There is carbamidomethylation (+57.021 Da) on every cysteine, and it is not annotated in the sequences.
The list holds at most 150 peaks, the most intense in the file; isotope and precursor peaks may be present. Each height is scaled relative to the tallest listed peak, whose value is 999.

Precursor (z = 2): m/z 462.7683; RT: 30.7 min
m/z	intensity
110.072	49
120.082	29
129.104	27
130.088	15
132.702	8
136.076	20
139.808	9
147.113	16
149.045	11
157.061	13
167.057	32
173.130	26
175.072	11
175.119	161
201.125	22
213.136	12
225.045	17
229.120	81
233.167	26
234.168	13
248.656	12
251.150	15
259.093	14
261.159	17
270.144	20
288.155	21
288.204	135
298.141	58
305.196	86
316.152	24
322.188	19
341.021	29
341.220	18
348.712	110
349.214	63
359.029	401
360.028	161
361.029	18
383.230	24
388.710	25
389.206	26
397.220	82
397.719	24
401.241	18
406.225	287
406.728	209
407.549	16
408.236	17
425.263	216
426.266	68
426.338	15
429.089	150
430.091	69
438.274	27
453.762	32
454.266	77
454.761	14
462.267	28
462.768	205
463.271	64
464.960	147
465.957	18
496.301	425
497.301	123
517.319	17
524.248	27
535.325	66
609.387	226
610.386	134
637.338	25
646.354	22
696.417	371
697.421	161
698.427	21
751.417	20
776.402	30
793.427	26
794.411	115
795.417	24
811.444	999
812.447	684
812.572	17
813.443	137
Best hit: IN[+0.9840]SLAHLR [0.99]
Molecular formula: C40H69N13O12; Explained intensity: 75%; Protein: Serine/threonine-protein kinase pim-1 (PIM1, P11309); Location: 6-13; Measured neutral mass: 923.522 Da
Peak assignments: 110.072 (Imm-H) | 175.119 (y1) | 201.125 (a2) | 229.120 (b2) | 248.656 (y4++) | 251.150 (int(HL)) | 288.155 (a3) | 288.204 (y2) | 298.141 (b3-H2O) | 305.196 (y5++) | 316.152 (b3) | 322.188 (int(LAH)) | 348.712 (y6++) | 349.214 (y6++ 13C) | 397.220 (y7-H2O++) | 397.719 (y7-H2O++ 13C) | 406.225 (y7++) | 406.728 (y7++ 13C) | 408.236 (y3-NH3) | 425.263 (y3) | 426.266 (y3 13C) | 453.762 (parent-H2O++) | 462.768 (parent++) | 463.271 (parent++ 13C) | 496.301 (y4) | 497.301 (y4 13C) | 609.387 (y5) | 610.386 (y5 13C) | 637.338 (b6) | 696.417 (y6) | 697.421 (y6 13C) | 698.427 (y6 13C2) | 793.427 (y7-H2O) | 794.411 (y7-NH3) | 795.417 (y7-NH3 13C) | 811.444 (y7) | 812.447 (y7 13C) | 813.443 (y7 13C2)

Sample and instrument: The sample is from Homo sapiens. For digestion, trypsin was used. Method used for fragmentation: HCD.